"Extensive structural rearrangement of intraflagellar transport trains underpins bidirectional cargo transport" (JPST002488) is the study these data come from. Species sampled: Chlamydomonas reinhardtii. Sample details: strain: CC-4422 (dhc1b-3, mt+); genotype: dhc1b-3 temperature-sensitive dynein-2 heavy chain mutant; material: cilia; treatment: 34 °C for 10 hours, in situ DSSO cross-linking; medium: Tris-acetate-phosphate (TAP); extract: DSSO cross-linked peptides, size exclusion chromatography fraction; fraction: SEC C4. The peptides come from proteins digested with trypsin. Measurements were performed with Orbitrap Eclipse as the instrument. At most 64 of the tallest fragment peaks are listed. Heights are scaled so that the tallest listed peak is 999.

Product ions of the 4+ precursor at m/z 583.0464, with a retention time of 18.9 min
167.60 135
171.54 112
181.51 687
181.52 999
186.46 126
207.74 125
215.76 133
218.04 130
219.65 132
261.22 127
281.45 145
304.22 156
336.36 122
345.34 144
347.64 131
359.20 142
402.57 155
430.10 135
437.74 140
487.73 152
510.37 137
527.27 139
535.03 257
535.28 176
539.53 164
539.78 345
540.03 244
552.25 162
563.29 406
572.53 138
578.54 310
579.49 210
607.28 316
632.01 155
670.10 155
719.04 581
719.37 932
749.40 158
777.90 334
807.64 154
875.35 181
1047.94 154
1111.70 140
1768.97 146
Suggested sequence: SSPGRLPSTSPHPPVGPASGNSSR
Posterior probability: 60%
Peaks accounted for: 607.28 -> y6, 563.29 -> y12++, 719.04 -> y22+++, 539.53 -> y22++++, 749.40 -> b15++, 777.90 -> b16++ +G, 578.54 -> precursor-H2O++++, 539.78 -> y22++++ isotope, 540.03 -> y22++++ 2nd isotope, 719.37 -> y22+++ isotope